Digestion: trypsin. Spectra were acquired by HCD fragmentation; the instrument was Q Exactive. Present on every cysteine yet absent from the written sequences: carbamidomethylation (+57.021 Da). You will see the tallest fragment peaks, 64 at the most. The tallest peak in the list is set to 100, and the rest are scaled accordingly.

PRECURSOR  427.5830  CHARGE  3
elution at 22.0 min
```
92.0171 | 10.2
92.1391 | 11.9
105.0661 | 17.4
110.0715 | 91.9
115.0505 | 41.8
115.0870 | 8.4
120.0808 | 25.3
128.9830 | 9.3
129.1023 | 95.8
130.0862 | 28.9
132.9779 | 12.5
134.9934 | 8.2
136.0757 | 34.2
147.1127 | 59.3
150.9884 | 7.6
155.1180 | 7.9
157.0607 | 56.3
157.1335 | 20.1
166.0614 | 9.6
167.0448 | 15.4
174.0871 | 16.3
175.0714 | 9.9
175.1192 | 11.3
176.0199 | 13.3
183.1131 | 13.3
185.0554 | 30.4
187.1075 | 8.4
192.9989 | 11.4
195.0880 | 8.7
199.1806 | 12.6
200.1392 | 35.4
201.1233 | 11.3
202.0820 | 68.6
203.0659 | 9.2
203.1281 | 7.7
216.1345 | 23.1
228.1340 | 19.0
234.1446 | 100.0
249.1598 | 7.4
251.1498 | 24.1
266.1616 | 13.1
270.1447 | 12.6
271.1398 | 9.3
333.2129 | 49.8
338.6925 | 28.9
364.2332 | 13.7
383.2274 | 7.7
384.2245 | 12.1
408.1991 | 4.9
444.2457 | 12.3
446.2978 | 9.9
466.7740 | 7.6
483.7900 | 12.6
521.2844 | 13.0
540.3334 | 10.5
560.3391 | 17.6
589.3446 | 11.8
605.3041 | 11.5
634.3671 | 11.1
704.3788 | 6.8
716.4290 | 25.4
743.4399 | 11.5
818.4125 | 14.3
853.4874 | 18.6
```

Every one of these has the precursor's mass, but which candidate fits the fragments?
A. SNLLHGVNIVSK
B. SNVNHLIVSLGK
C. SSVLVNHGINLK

It's A: SNLLHGVNIVSK.

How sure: 99%
What each peak is: 110.0715 (imm. H), 129.1023 (y1-H2O), 130.0862 (y1-NH3), 147.1127 (y1), 174.0871 (a2), 185.0554 (b2-NH3), 187.1075 (int VS), 195.0880 (int HG), 200.1392 (int NL-CO), 202.0820 (b2), 216.1345 (y2-H2O), 228.1340 (int NL), 234.1446 (y2), 251.1498 (int LH), 271.1398 (int GVN), 333.2129 (y3), 364.2332 (int LLH), 384.2245 (int GVNI), 408.1991 (int HGVN), 446.2978 (y4), 483.7900 (y9^2+), 540.3334 (y10^2+), 560.3391 (y5), 605.3041 (b6-NH3), 704.3788 (b7-NH3), 716.4290 (y7), 818.4125 (b8-NH3), 853.4874 (y8)